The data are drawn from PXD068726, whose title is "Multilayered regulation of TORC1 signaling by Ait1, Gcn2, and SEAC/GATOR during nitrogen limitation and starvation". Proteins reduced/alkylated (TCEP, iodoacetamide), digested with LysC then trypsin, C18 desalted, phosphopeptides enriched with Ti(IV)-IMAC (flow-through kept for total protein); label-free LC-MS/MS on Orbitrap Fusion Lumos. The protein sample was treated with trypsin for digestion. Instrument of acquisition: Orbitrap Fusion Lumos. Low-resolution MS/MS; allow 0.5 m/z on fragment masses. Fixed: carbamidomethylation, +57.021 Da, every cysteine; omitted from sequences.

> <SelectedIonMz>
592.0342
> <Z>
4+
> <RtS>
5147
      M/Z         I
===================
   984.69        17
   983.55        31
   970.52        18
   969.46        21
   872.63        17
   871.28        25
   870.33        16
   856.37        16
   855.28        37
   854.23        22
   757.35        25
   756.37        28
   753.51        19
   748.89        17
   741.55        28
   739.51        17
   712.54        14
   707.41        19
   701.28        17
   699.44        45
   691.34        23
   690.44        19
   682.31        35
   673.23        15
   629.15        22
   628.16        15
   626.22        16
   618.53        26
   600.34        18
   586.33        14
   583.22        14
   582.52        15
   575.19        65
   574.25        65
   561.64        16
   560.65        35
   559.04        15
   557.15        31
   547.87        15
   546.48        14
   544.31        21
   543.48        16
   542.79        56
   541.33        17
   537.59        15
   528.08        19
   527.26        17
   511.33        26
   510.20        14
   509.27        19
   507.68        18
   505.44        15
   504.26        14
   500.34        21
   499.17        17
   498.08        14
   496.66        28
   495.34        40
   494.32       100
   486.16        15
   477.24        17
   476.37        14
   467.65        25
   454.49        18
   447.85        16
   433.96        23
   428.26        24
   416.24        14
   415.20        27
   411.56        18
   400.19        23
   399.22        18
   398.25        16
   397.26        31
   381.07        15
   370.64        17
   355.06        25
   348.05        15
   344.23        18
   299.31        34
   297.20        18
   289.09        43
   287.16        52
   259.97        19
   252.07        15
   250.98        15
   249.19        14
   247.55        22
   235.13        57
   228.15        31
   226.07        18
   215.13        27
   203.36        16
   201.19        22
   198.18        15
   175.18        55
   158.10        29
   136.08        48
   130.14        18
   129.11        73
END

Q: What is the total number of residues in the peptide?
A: 20 residues.

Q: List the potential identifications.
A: VKS(+79.97)MVDDIYNHETASTPHIK
Posterior probability: 99%

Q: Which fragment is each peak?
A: 129.11 y1-H2O+ | 136.08 Y immonium | 198.18 b3++ | 228.15 b2+ | 297.20 b3-H3PO4+ | 370.64 b6++ | 397.26 y3+ | 428.26 b4-H3PO4+ or b7++ | 477.24 y4-NH3+ | 494.32 y4+ | 495.34 y4+ isotope | 527.26 b5-H3PO4+ | 542.79 y14+++ | 560.65 y10++ | 574.25 b10-H3PO4++ | 682.31 y6+ | 699.44 y12++ | 753.51 y7+ | 855.28 b7+ | 856.37 b7+ isotope | 983.55 y9+ | 984.69 y9+ isotope

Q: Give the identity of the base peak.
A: The peak at m/z 494.32 is the ion y4+, which here means the last 4 residues (PHIK), charge 1+.